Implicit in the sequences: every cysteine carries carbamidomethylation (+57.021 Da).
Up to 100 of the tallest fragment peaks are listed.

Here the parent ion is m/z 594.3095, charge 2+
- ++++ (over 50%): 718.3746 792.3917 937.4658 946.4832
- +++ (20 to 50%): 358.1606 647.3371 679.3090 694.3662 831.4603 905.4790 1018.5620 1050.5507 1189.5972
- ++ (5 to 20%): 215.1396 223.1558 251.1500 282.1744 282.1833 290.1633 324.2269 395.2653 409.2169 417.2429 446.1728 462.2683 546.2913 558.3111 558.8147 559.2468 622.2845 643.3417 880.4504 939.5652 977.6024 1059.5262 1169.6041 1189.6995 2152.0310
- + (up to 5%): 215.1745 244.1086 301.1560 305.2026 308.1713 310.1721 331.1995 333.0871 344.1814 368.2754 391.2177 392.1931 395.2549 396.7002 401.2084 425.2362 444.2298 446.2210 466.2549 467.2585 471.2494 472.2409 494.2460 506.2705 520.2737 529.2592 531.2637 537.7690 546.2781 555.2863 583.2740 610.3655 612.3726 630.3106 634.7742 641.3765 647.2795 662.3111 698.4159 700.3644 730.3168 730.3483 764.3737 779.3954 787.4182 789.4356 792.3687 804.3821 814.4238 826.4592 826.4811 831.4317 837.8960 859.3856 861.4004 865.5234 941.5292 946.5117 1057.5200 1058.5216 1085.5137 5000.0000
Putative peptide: HIGWVWYAR, probability 0.99
Error: +0.7 ppm | Matched intensity: 23% | Bond coverage: 5 of 8 | Neutral mass: 1186.604 Da | Residues whose order the peaks leave open: V5-W6, Y7-R9
Fragment ions:
| m/z | ion |
|---|---|
| 223.1558 | a2 |
| 251.1500 | b2 |
| 290.1633 | b3-H2O |
| 308.1713 | b3 |
| 392.1931 | y3-NH3 |
| 409.2169 | y3 |
| 466.2549 | a4 |
| 494.2460 | b4 |
| 529.2592 | internal-GWVW |
| 694.3662 | y5 |
| 779.3954 | b6 |
| 880.4504 | y6 |
| 937.4658 | y7 |
| 1050.5507 | y8 |
Probably mixed in: LEDLATELER (2+), giving b3 358.1606, y3 417.2429, y4 546.2913, y5 647.3371, y6 718.3746, y7 831.4603, y8 946.4832

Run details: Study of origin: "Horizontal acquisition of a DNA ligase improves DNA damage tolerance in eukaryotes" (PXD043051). Taxon: Adineta vaga. Recorded for this sample: material: whole animal soluble protein extract. Protease for the digest: trypsin. The instrument was timsTOF Pro.